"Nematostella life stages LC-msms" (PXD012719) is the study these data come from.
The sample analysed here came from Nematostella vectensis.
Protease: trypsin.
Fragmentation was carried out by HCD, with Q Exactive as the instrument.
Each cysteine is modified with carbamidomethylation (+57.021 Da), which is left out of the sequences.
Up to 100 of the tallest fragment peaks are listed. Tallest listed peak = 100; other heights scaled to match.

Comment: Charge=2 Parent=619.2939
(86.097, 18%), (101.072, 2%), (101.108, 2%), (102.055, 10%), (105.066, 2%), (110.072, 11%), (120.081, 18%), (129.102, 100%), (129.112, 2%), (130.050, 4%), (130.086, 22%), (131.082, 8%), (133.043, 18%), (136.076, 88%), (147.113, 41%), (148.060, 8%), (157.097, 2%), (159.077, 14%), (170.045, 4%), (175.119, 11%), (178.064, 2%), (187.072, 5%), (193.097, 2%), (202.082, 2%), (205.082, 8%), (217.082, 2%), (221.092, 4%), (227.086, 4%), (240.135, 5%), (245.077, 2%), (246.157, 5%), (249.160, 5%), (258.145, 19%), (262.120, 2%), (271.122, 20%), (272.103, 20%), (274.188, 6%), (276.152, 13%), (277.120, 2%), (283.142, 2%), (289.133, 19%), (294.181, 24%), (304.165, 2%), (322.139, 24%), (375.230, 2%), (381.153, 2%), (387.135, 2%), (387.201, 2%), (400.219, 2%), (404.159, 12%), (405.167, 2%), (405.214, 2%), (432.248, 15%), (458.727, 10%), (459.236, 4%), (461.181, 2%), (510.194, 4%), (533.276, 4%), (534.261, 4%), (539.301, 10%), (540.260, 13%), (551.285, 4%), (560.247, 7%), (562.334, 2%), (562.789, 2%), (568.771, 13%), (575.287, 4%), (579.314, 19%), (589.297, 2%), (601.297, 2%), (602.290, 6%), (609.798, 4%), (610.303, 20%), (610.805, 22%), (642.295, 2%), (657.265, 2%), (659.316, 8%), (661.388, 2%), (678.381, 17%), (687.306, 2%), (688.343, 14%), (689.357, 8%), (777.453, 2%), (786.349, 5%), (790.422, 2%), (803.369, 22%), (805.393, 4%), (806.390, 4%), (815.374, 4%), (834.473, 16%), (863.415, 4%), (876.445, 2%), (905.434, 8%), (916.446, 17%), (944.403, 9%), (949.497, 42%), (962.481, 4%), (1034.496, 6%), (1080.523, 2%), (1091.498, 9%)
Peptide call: TGYLDHQEFK
Posterior probability: 0.99
Alternative assignments: none close
Elemental formula: C56H80N14O18 | Theoretical neutral mass: 1236.5775 Da | Error: -3.4 ppm | Matched intensity: 53% | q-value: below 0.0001 | Organism: Nematostella vectensis | Measured neutral mass: 1236.573 Da | Residues whose order the peaks leave open: none
Ions assigned: 86.10 -> L/I immonium, 101.07 -> Q immonium, 101.11 -> K immonium, 102.06 -> E immonium, 110.07 -> H immonium, 120.08 -> F immonium, 129.10 -> y1-H2O, 130.09 -> y1-NH3, 131.08 -> a2, 136.08 -> Y immonium, 147.11 -> y1, 159.08 -> b2, 294.18 -> y2, 322.14 -> b3, 381.15 -> internal DHQ, 405.21 -> y3-H2O, 458.73 -> y7^2+, 510.19 -> internal DHQE, 533.28 -> y4-H2O, 534.26 -> y4-NH3, 540.26 -> y8^2+, 551.29 -> y4, 568.77 -> y9^2+, 659.32 -> a6, 687.31 -> b6, 688.34 -> y5, 786.35 -> y6-NH3, 803.37 -> y6, 815.37 -> b7, 916.45 -> y7, 944.40 -> b8, 1091.50 -> b9